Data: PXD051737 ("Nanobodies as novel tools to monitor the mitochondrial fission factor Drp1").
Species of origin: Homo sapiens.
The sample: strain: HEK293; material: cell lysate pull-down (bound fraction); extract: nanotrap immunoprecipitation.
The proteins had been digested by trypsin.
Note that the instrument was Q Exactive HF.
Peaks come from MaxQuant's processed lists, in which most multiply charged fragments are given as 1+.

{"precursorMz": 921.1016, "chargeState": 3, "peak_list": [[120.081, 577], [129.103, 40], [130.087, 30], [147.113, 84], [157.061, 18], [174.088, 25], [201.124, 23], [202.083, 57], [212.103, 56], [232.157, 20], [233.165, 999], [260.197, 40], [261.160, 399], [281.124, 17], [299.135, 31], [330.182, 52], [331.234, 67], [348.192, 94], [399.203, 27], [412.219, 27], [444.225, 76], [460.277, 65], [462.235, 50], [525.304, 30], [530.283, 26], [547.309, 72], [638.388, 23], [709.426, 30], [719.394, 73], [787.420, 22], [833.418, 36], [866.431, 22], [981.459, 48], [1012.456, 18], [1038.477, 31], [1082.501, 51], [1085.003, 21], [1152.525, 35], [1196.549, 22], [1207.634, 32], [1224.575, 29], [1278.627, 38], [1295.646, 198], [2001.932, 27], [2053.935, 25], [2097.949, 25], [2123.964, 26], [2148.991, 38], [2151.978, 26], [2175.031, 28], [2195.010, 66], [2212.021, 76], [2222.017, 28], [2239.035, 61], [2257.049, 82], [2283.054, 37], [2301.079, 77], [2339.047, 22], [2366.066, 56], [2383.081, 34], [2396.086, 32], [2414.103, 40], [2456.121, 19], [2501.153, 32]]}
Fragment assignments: nothing assigned
Candidate peptides: no peptide assigned